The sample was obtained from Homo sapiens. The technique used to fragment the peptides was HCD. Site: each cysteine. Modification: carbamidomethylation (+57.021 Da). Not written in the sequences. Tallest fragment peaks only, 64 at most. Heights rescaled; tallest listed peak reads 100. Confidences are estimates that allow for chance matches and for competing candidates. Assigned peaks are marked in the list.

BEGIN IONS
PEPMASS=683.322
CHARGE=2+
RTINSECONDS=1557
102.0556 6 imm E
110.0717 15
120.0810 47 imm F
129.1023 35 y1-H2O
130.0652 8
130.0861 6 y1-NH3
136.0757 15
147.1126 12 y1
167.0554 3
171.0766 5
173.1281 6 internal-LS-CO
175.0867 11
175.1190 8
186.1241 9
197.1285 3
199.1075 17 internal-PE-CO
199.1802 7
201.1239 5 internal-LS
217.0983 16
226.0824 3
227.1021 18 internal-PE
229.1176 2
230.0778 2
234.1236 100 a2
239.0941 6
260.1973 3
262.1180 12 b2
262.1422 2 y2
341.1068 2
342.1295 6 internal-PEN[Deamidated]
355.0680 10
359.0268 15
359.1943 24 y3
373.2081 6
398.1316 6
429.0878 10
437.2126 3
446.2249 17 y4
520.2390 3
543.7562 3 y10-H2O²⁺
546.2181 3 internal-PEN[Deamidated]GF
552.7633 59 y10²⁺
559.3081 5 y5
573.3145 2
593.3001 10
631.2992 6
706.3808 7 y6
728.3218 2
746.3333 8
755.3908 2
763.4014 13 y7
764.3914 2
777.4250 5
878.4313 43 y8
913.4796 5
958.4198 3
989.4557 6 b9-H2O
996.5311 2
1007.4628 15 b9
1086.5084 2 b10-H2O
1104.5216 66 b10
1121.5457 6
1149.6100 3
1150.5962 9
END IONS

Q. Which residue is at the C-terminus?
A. That is lysine (K).

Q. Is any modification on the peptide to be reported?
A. Yes, specifically deamidation on N5.

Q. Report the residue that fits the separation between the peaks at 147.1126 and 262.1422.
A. Here the gap is 115.0296, a match for aspartate (D) with its residue mass of 115.0269.

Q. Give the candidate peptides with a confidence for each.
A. NFPEN[Deamidated]GFLSPDK 99%

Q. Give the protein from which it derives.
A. DnaJ homolog subfamily A member 1 (DNAJA1, P31689), residues 327 to 338.

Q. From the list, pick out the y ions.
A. y1, y2, y3, y4, y5, y6, y7, y8 and y10.

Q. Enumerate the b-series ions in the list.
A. b2, b9 and b10.

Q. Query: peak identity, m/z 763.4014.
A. Peak at m/z 763.4014, assigned y7: the last 7 residues (GFLSPDK), charge 1+.